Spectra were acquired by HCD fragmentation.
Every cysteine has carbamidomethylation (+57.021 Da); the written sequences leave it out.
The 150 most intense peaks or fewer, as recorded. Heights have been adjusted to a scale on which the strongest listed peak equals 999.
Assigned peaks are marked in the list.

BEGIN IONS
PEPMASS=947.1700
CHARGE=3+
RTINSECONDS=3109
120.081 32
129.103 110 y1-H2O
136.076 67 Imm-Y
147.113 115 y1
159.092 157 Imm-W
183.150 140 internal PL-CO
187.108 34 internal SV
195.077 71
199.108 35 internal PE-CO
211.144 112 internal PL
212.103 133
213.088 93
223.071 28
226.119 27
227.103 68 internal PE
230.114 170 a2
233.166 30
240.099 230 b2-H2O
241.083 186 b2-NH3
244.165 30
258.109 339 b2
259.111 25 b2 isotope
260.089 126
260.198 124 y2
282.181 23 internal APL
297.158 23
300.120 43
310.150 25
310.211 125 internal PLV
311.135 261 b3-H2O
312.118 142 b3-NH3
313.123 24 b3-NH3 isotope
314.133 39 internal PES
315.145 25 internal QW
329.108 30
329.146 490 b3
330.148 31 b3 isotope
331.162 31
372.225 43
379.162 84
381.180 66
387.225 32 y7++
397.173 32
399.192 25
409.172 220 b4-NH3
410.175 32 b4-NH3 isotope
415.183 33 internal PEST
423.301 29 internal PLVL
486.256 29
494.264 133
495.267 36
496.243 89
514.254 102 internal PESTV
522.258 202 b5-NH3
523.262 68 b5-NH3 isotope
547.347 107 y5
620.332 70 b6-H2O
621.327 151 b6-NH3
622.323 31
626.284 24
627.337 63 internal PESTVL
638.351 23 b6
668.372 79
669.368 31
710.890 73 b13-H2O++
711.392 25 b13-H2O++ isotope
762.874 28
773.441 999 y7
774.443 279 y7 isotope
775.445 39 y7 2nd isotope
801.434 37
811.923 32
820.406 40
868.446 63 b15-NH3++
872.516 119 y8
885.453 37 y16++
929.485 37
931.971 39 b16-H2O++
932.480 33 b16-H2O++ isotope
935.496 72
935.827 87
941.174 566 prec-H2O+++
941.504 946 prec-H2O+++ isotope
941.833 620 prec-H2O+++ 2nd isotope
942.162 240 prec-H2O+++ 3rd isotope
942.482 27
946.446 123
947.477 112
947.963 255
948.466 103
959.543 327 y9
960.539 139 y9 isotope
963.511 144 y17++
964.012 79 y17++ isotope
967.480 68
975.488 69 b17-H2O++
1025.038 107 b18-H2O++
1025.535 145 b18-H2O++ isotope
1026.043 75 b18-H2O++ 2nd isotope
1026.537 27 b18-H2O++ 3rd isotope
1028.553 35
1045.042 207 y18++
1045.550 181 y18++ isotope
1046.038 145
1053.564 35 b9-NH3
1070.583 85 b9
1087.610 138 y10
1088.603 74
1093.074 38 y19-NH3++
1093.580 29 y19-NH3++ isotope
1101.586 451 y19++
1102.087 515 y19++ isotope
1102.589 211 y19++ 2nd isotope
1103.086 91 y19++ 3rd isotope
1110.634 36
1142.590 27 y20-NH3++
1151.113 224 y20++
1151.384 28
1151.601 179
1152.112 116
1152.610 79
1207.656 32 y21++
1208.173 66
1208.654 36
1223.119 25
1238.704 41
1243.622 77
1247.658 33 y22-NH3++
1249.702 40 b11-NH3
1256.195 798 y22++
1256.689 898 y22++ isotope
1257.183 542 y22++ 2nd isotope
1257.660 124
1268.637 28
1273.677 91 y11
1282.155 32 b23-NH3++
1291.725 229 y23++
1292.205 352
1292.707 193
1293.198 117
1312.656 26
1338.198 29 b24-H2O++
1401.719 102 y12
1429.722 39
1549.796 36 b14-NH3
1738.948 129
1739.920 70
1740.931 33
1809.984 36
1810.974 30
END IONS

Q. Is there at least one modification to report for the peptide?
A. No, none to report.

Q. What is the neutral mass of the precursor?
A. Evaluating 3 × (m/z − 1.00728) gives 2838.488 Da.

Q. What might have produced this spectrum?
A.
- QEAPLVLYRPVGDQWQSVPESTVLK	0.90

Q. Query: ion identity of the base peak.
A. What appears at m/z 773.441 is y7, namely the last 7 residues (PESTVLK), charge 1+.

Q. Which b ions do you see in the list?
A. b2, b3, b6 and b9.

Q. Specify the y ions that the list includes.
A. y1, y2, y5, y7, y8, y9, y10, y11, y12, y16, y17, y18, y19, y20, y21, y22 and y23.

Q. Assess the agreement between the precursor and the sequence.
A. The theoretical m/z is 947.1711, which gives an error of -1.2 ppm.